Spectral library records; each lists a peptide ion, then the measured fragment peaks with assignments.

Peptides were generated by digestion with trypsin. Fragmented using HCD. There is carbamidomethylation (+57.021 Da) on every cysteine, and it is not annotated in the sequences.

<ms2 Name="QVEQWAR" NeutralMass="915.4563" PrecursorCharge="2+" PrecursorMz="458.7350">
<mz_array>147.113 149.044 155.081 155.118 158.092 159.092 167.055 175.119 182.129 183.113 183.130 199.180 200.139 210.123 211.107 212.102 225.042 228.133 229.130 239.095 240.097 246.156 249.160 258.109 260.196 262.141 267.145 271.643 272.149 285.265 298.114 299.060 317.218 339.167 340.151 342.723 357.176 381.156 415.207 426.173 430.711 432.235 442.245 446.260 449.730 467.224 468.217 542.287 543.266 557.290 560.294 563.306 571.359 575.300 599.243 601.226 654.299 671.325 689.335 706.341 726.359 763.364 788.410 896.445</mz_array>
<intensity_array>185 25 253 26 29 135 36 390 583 718 56 33 273 193 128 158 35 21 70 79 130 385 35 86 47 33 110 24 21 19 20 23 175 78 47 24 84 32 91 21 269 538 38 83 602 42 28 27 166 44 538 38 34 220 27 28 129 215 963 135 26 999 99 27</intensity_array>
<annotation>"" "" "" "" "y1-NH3+" "imm W" "" "y1+" "" "" "" "" "a2+" "b2-H2O+" "b2-NH3+" "" "" "b2+" "y2-NH3+" "" "internal EQ-H2O" "y2+" "" "internal EQ" "" "" "" "" "" "" "" "" "" "b3-H2O+" "b3-NH3+" "" "b3+" "" "y3-NH3+" "" "" "y3+" "" "" "precursor-H2O++" "b4-H2O+" "" "" "y4-NH3+" "" "y4+" "" "" "" "" "" "" "" "y5+" "" "" "" "y6+" ""</annotation>
</ms2>
Match probability: 99%